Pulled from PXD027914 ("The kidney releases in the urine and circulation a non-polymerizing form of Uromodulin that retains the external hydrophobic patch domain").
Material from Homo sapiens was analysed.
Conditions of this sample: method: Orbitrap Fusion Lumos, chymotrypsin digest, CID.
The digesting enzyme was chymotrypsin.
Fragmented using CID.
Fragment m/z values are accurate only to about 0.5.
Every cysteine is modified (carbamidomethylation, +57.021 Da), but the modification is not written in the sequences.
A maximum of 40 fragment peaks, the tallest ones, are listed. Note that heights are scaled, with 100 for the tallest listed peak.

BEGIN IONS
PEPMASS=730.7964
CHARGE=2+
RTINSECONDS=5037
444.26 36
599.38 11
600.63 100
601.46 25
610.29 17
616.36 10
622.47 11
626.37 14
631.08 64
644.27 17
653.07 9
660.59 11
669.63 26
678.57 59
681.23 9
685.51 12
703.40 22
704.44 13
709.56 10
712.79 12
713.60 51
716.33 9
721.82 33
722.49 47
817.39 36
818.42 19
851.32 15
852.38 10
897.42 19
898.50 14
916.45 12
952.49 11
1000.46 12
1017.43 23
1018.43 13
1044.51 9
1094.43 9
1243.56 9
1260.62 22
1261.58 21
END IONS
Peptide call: DFEQEMATAASSSS
Probability correct: 80%
Not ruled out: anything else (20%)
Labelled peaks: 610.29 = y7 | 631.08 = b5-H2O | 681.23 = y8 | 721.82 = precursor-H2O++ | 851.32 = b7 | 852.38 = b7 M+1 | 952.49 = b8 | 1094.43 = b10